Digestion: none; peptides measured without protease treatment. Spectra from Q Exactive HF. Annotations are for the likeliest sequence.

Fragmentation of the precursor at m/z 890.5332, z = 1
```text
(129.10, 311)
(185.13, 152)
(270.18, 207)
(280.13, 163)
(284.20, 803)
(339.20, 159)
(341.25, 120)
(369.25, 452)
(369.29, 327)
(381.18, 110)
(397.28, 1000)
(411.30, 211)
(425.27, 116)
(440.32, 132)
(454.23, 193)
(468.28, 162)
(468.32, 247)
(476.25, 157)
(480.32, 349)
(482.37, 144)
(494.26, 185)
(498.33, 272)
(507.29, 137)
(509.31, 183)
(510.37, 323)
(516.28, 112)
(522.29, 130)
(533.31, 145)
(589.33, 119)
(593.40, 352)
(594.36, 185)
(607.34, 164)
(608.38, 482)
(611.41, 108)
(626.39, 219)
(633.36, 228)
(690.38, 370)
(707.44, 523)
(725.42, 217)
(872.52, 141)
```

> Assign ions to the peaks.
y2 at 280.13, y3 at 381.18, y4 at 494.26, b2 at 185.13, b3 at 284.20, b4 at 397.28, b5 at 510.37, b6 at 611.41, y4-18 at 476.25, y5-18 at 589.33, b6-18 at 593.40, b7-18 at 707.44, a4 at 369.29, a5 at 482.37, prec-18 at 872.52

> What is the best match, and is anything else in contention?
1) IAVILTNF - 95%

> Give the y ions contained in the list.
y2, y3 and y4.

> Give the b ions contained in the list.
b2, b3, b4, b5 and b6.

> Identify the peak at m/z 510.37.
The m/z 510.37 peak is b5, meaning the first 5 residues (IAVIL), charge 1+.

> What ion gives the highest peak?
m/z: 397.28 | Ion: b4 | Description: the first 4 residues (IAVI), charge 1+